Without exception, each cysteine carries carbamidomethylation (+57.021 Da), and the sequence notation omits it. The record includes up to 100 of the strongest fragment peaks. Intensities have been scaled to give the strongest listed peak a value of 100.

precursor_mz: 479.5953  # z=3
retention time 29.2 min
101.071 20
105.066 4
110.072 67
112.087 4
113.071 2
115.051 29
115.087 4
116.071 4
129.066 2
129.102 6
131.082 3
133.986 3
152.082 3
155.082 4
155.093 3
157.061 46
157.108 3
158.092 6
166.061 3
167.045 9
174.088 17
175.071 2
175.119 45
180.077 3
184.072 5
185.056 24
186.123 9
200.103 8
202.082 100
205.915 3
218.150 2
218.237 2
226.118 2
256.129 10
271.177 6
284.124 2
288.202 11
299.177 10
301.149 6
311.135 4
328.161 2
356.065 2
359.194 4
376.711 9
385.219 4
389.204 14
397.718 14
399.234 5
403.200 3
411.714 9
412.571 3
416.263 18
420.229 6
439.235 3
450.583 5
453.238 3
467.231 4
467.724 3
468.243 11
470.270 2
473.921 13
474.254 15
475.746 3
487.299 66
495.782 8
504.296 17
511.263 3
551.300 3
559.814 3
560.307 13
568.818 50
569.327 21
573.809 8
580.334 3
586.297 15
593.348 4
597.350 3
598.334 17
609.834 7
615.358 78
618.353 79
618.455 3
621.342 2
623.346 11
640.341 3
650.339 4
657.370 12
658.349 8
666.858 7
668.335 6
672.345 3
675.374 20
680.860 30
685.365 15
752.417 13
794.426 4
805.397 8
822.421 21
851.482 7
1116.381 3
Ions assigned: {"imm(Q)": 101.071, "imm(H)": 110.072, "imm(R-NH3)": 112.087, "y1-H2O": 157.108, "y1-NH3": 158.092, "a2": 174.088, "y1": 175.119, "b2-H2O": 184.072, "b2-NH3": 185.056, "internal QA": 200.103, "b2": 202.082, "y2-NH3": 271.177, "b3-NH3": 284.124, "y2": 288.202, "b3": 301.149, "internal QAQ": 328.161, "y6^2": 376.711, "internal VER": 385.219, "y3-NH3": 399.234, "b7-NH3^2": 403.200, "b7^2": 411.714, "y10^3": 412.571, "y3": 416.263, "y11^3": 450.583, "b8-NH3^2": 467.231, "y4-NH3": 470.270, "p-NH3^3": 473.921, "p-NH3^3 13C": 474.254, "b8^2": 475.746, "y4": 487.299, "y8-NH3^2": 495.782, "y8^2": 504.296, "b9^2": 511.263, "y9-H2O^2": 559.814, "y9-NH3^2": 560.307, "y9^2": 568.818, "b5": 586.297, "y5-NH3": 598.334, "y10-NH3^2": 609.834, "y5": 615.358, "y10^2": 618.353, "a6": 657.370, "y11-NH3^2": 666.858, "b6-NH3": 668.335, "y11^2": 675.374, "b6": 685.365, "y6": 752.417, "a7": 794.426, "b7-NH3": 805.397, "b7": 822.421, "y7": 851.482}
Putative IDs:
#1 SNVERVHQAQIR, high
PTMs: none
Molecular formula: C59H101N23O19
Calculated mass: 1435.7644 Da
Precursor mass error: -0.2 ppm
Matched intensity: 72%
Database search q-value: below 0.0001
From protein: Trichohyalin (LtaPh_2210000, A0A640KG94)
Organism: Leishmania tarentolae
Measured neutral mass: 1435.764 Da

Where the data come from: The study covers Leishmania tarentolae and Trypanosoma cruzi cruzi. The protease here was trypsin. Peptides were fragmented with HCD and the spectra were recorded on Q Exactive.